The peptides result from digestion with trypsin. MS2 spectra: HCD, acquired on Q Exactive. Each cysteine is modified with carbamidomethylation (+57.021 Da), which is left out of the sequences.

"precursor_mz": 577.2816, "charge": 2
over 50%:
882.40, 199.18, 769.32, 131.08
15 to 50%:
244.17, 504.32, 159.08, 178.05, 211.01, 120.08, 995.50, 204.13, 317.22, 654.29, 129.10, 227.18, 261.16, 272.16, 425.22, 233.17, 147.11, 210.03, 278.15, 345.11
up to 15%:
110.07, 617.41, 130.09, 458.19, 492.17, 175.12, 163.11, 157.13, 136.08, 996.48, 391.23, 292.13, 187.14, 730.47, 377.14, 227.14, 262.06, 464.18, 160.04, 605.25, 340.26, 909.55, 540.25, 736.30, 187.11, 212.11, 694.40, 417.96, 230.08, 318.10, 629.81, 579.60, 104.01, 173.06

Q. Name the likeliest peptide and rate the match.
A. SAILDNDFMK
Confidence in the match: very high, 99%

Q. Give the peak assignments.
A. 120.08 is F immonium, 129.10 is y1-H2O, 130.09 is y1-NH3, 131.08 is a2, 147.11 is y1, 159.08 is b2, 199.18 is internal-IL-CO, 227.18 is internal-IL, 230.08 is internal-DN, 244.17 is a3, 272.16 is b3, 278.15 is y2, 345.11 is internal-DND, 377.14 is internal-NDF, 425.22 is y3, 458.19 is internal-LDND, 492.17 is internal-DNDF, 540.25 is y4, 654.29 is y5, 769.32 is y6, 882.40 is y7, 995.50 is y8

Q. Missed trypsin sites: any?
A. None present.